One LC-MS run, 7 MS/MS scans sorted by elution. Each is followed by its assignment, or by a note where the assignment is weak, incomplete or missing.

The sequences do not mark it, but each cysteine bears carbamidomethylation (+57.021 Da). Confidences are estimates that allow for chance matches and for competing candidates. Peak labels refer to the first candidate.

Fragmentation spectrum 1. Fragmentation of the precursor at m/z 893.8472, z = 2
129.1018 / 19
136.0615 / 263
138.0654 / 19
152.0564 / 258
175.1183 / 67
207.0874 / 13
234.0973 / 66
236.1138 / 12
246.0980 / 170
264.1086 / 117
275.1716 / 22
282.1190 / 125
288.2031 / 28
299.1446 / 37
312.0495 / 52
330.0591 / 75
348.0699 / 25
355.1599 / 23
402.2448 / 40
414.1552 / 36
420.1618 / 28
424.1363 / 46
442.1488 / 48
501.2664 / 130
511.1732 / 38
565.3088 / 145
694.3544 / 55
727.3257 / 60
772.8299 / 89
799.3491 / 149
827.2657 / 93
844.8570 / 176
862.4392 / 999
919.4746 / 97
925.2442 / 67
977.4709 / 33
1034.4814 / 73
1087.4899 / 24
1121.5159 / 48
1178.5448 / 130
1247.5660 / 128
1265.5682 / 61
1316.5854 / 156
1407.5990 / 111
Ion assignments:
  175.1183 y1
  288.2031 y2
  402.2448 y3
  565.3088 y4
  694.3544 y5
  862.4392 y7
  977.4709 y8
  1034.4814 y9
  1121.5159 y10
  1178.5448 y11
  282.1190 b3
  442.1488 b4
  925.2442 b9
  1247.5660 y12-H3PO4
  1407.5990 y13-H3PO4
  772.8299 y14-H3PO4^2+
  264.1086 b3-H2O
  424.1363 b4-H2O
  511.1732 b5-H3PO4
  827.2657 b9-H3PO4
  414.1552 a4
  844.8570 p-H3PO4^2+
ID: GSHCS(ph)GSGDPAEYNLR (0.98)

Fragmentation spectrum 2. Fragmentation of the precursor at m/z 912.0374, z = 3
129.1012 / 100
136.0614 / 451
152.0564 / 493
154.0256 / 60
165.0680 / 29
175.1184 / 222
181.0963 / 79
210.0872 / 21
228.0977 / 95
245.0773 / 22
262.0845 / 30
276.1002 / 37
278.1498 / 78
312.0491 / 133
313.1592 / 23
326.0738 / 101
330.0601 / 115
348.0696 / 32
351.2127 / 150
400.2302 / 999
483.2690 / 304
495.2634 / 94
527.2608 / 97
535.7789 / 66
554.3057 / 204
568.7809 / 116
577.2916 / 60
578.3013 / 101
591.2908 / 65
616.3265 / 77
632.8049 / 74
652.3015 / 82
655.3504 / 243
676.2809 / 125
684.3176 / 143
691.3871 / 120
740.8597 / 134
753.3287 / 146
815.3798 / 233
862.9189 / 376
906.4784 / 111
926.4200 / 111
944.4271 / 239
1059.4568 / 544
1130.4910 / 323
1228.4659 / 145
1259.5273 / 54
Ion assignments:
  175.1184 y1
  400.2302 y3
  753.3287 y6
  1228.4659 y10
  326.0738 b3
  676.2809 b6
  483.2690 y4-H3PO4
  554.3057 y5-H3PO4
  655.3504 y6-H3PO4
  815.3798 y7-H3PO4
  944.4271 y8-H3PO4
  1059.4568 y9-H3PO4
  1130.4910 y10-H3PO4
  228.0977 b3-H3PO4
  578.3013 b6-H3PO4
  245.0773 internal DE
  262.0845 internal NM(ox)
  276.1002 internal M(ox)Q
  351.2127 internal PPR
  495.2634 internal PRPGS
ID: SGT(ph)PPRPGSVTNM(ox)QADECTAT(ph)PQR (0.75); else S(ph)GTPPRPGSVTNM(ox)QADECTAT(ph)PQR (0.15)
Localization is not certain.

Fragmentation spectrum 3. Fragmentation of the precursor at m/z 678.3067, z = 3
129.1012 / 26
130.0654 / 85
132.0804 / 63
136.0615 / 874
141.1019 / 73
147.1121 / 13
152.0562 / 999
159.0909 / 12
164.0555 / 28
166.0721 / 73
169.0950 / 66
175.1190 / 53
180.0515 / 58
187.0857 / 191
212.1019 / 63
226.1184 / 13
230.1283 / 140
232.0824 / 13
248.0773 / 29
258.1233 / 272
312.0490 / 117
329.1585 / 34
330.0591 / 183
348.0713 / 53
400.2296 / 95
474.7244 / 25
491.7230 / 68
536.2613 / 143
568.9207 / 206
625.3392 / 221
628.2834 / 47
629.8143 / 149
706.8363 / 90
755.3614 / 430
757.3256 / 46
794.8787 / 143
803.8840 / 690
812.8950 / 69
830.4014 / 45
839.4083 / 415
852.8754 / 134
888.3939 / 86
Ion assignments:
  175.1190 y1
  400.2296 y3
  625.3392 y5
  474.7244 y7^2+
  852.8754 y15^2+
  568.9207 y15^3+
  888.3939 y16^2+
  258.1233 b2
  329.1585 b3
  706.8363 y13-H3PO4^2+
  755.3614 y14-H3PO4^2+
  803.8840 y15-H3PO4^2+
  839.4083 y16-H3PO4^2+
  230.1283 a2
  141.1019 internal AP-CO
  169.0950 internal AP
  226.1184 internal PQ
  159.0909 imm. W
ID: AWAPPASSMADRS(ph)PQPQR (0.85); else none of these (0.15)

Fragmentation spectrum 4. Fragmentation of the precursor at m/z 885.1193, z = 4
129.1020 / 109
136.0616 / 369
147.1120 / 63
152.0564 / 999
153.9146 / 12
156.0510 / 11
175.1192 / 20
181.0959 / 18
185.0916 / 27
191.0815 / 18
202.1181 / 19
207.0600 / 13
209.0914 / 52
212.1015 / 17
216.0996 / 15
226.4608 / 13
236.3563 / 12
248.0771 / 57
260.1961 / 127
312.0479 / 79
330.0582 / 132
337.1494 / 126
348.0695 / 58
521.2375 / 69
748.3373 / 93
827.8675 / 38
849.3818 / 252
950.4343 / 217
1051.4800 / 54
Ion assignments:
  147.1120 y1
  260.1961 y2
  748.3373 y6
  849.3818 y7
  950.4343 y8
  1051.4800 y9
  129.1020 y1-H2O
  209.0914 b2-H2O
  337.1494 b3-H2O
ID: EPQTTVVHNATDGIKGS(ph)TES(ph)CNTTTEDEDLK (0.10); else EPQTTVVHNAT(ph)DGIKGSTES(ph)CNTTTEDEDLK (0.05); else EPQTT(ph)VVHNATDGIKGSTES(ph)CNTTTEDEDLK (0.05); else EPQTTVVHNAT(ph)DGIKGS(ph)TESCNTTTEDEDLK (0.05); else none of these (0.75)
Localization is not certain.

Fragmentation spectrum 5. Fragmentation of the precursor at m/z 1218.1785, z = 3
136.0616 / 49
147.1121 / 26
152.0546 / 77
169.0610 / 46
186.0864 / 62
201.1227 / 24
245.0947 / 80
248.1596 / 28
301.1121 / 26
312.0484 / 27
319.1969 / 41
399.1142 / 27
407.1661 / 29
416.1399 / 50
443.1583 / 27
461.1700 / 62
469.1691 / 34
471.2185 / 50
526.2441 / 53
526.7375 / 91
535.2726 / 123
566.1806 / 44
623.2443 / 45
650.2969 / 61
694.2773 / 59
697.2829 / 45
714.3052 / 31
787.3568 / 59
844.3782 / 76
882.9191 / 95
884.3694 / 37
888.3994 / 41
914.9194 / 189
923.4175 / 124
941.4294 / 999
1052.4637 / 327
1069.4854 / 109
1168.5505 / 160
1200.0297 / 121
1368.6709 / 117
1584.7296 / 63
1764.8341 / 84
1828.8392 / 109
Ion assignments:
  147.1121 y1
  248.1596 y2
  319.1969 y3
  535.2726 y5
  650.2969 y6
  787.3568 y7
  844.3782 y8
  941.4294 y9
  471.2185 y9^2+
  1069.4854 y10
  1168.5505 y11
  1368.6709 y13
  1584.7296 y15
  1828.8392 y17
  914.9194 y17^2+
  1200.0297 y23^2+
  186.0864 b2
  714.3052 b7
  923.4175 y9-H2O
  1052.4637 y10-NH3
  526.2441 y10-H2O^2+
  526.7375 y10-NH3^2+
  1764.8341 y17-CH4SO
  882.9191 y17-CH4SO^2+
  169.0610 b2-NH3
  469.1691 b5-NH3
  697.2829 b7-NH3
  884.3694 b9-H2O
  201.1227 internal LS
  245.0947 internal PM(ox)
  301.1121 internal NGE
  407.1661 internal PGHD
  416.1399 internal NGED
  461.1700 internal EPM(ox)S
  623.2443 internal PGHDSE
ID: GQNGEDLSTGGAS(ph)PSAEGEPM(ox)SESLVQPGHDSEATK (0.60); else GQNGEDLS(ph)TGGASPSAEGEPM(ox)SESLVQPGHDSEATK (0.20); else GQNGEDLST(ph)GGASPSAEGEPM(ox)SESLVQPGHDSEATK (0.10)
Localization is not certain.

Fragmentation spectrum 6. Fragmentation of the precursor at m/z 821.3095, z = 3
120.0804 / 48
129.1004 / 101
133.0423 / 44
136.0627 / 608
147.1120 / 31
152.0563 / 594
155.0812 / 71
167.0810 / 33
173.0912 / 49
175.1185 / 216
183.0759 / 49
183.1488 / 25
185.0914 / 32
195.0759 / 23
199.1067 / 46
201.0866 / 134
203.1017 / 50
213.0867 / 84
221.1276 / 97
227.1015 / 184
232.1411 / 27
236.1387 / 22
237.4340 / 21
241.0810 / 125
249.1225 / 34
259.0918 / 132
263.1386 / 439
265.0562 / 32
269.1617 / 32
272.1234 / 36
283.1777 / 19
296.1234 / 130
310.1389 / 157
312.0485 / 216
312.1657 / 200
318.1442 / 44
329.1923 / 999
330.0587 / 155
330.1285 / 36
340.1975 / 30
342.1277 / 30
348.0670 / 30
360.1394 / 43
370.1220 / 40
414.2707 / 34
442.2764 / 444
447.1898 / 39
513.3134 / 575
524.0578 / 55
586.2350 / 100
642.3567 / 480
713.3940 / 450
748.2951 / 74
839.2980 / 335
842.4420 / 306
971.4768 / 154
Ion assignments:
  175.1185 y1
  232.1411 y2
  329.1923 y3
  442.2764 y4
  513.3134 y5
  642.3567 y6
  713.3940 y7
  842.4420 y8
  971.4768 y9
  249.1225 b2
  312.1657 y3-NH3
  318.1442 b3-H3PO4
  447.1898 b4-H3PO4
  221.1276 a2
  155.0812 internal PG
  173.0912 internal EA-CO
  183.0759 internal EA-H2O
  199.1067 internal PE-CO
  201.0866 internal EA
  227.1015 internal PE
  241.0810 internal EE-H2O
  259.0918 internal EE
  272.1234 internal AEA
  330.1285 internal EEA
  342.1277 internal ETE-H2O
  360.1394 internal ETE
  586.2350 internal PETEE
  120.0804 imm. F
  133.0423 imm. C(cam)
ID: TFS(ph)ECS(ph)YPETEEEAEALPGR (0.30); else TFSECS(ph)YPET(ph)EEEAEALPGR (0.30); else TFS(ph)ECSYPET(ph)EEEAEALPGR (0.15); else TFSECS(ph)Y(ph)PETEEEAEALPGR (0.10)
Localization is not certain.

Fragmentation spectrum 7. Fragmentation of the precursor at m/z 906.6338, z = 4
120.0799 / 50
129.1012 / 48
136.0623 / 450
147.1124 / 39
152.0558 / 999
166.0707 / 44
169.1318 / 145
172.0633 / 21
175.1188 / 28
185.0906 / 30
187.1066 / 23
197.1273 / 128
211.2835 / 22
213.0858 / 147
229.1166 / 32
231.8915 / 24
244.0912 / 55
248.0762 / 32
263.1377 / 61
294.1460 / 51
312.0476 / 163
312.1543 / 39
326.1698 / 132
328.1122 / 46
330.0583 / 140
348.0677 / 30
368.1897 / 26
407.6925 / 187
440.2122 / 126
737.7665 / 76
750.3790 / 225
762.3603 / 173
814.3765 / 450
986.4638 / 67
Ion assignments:
  147.1124 y1
  294.1460 y2
  814.3765 y6
  407.6925 y6^2+
  986.4638 y8
  762.3603 b6
  737.7665 b12^2+
  129.1012 y1-H2O
  750.3790 y6-CH4SO
  312.1543 internal PVD
  326.1698 internal PVE
  328.1122 internal DPD
  440.2122 internal VQDP
  120.0799 imm. F
ID: LERS(ph)PVDES(ph)GDEVQDPDVPVENATAPFFEM(ox)K (0.60); else none of these (0.40)

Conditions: Material from Mus musculus was analysed. The study asks how doxorubicin-induced reprogramming of tumour endothelial cells alters angiocrine signalling and promotes chemoresistance in the MMTV-PyMT mouse breast cancer model. For phosphoproteomics, MMTV-PyMT tumour-derived cancer cells were primed with conditioned media from tumour endothelial cells treated with vehicle or doxorubicin, then treated with vehicle (PBS) or doxorubicin for 45 minutes or 2 days. Sample details: strain: MMTV-PyMT tumour-derived cancer cells; material: cultured tumour epithelial cells; time: 2 days; extract: phosphopeptides (TiO2 enrichment). Digestion was done with trypsin. Mass spectrometer used: Q Exactive.